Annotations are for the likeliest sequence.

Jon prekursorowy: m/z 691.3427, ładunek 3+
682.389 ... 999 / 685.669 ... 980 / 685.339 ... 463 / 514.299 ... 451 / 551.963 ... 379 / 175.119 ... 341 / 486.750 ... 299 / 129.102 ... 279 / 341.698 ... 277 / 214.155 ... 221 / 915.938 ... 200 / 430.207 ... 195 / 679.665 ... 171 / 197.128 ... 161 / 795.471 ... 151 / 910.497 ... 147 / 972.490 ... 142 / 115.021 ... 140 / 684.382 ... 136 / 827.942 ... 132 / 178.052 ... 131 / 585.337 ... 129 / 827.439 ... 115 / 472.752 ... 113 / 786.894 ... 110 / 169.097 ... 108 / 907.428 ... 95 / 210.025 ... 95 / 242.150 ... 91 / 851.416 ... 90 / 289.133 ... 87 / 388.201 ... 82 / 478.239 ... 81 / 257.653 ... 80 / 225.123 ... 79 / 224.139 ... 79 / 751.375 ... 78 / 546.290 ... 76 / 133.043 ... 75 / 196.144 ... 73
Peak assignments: y1 +R at 175.119; y8^2 at 514.299; y12^2 at 751.375; y13^2 +A at 786.894; y14^2 +E at 851.416; y15^2 +E at 915.938; b2 +QL at 242.150; y15-17^2 at 907.428; b2-18 at 224.139; b2-17 at 225.123; a2 at 214.155; parent-18^3 at 685.339; parent-17^3 at 685.669
Putative IDs:
  QLEEAEEESQRINANRR: 90%
Monoisotopic mass: 2071.0043 Da; Bond coverage: 6 of 16; Protein's organism: Mus musculus; Observed mass: 2071.006 Da; Order not fixed by the main ion series: Q1-L2, E6-S9, Q10-R16

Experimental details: The sample originates from Mus musculus. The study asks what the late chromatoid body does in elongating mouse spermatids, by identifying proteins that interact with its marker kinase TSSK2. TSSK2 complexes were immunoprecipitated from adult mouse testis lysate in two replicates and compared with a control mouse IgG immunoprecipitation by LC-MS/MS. Conditions of this sample: strain: C57BL/6; material: testis lysate; treatment: anti-TSSK2 immunoprecipitation; extract: co-immunoprecipitation on Protein G beads. The digest was prepared with trypsin. Precursors were fragmented using HCD; instrument: Q Exactive HF.